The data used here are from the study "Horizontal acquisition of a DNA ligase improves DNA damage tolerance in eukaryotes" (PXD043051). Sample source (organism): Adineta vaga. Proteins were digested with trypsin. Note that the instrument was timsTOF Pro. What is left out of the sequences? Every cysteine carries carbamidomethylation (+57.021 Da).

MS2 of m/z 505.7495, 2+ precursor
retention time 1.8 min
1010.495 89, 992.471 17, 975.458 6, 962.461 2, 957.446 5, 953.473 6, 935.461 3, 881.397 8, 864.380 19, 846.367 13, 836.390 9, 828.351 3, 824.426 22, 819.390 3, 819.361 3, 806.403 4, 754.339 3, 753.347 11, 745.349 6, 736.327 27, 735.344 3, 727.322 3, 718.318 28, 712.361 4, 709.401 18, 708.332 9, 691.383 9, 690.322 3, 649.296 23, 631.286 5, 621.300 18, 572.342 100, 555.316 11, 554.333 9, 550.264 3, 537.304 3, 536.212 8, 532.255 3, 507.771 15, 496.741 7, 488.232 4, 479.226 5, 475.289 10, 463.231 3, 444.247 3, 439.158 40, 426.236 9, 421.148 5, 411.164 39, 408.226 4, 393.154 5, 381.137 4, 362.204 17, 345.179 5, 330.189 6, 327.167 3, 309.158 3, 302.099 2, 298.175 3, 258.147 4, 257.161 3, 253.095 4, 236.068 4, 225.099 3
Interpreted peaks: 225.099 is internal-DH-CO | 253.095 is internal-DH | 257.161 is y2-H2O | 258.147 is y2-NH3 | 298.175 is internal-PLS | 302.099 is b3 | 345.179 is y3-NH3 | 362.204 is y3 | 411.164 is a4 | 421.148 is b4-H2O | 426.236 is internal-PLSQ | 439.158 is b4 | 463.231 is internal-DHPL | 475.289 is y4 | 496.741 is precursor-H2O²⁺ | 536.212 is b5 | 554.333 is y5-H2O | 555.316 is y5-NH3 | 572.342 is y5 | 621.300 is a6 | 631.286 is b6-H2O | 649.296 is b6 | 691.383 is y6-H2O | 708.332 is a7 | 709.401 is y6 | 718.318 is b7-H2O | 736.327 is b7 | 824.426 is y7 | 836.390 is a8 | 864.380 is b8 | 935.461 is y8-H2O | 953.473 is y8 | 1010.495 is precursor
Best candidate: GEDHPLSQK
Confidence: 0.65
Other candidates: GEDHPISQK (0.35)